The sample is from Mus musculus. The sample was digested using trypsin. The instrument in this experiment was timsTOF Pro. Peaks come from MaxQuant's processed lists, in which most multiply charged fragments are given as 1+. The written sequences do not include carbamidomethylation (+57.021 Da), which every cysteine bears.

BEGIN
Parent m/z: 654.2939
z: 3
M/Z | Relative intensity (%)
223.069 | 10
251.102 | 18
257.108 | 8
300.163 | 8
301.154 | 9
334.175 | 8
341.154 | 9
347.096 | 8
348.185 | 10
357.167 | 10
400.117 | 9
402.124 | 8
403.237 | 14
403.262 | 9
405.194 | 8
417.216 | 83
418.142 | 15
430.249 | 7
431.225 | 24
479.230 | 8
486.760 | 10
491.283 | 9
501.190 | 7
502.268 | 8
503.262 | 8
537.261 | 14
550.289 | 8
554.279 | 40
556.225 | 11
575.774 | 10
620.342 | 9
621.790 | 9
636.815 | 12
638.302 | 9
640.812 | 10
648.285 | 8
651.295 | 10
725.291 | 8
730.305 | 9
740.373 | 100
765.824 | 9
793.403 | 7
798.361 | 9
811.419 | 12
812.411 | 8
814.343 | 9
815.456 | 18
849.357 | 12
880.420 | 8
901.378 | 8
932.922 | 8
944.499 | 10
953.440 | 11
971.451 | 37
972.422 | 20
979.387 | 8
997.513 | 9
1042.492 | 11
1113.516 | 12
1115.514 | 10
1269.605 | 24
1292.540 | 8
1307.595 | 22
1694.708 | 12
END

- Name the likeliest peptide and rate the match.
  1. PGLYACGEAACASVHGANR (0.99)

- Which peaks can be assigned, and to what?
  417.216	y4
554.279	y5 +H
740.373	y7 +SV
811.419	y8 +A
971.451	y9 +C
1042.492	y10 +A
1113.516	y11 +A
621.790	y12^2+ +E
730.305	y14^2+ +CG
765.824	y15^2+ +A
431.225	b4
502.268	b5 +A
537.261	y5-17
793.403	y8-18
953.440	y9-18
901.378	b9-18
972.422	b10-18
648.285	precursor-18^3+
334.175	internal-GLY

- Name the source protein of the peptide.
  Succinate dehydrogenase [ubiquinone] flavoprotein subunit, mitochondrial (Sdha, Q8K2B3), residues 433 to 451.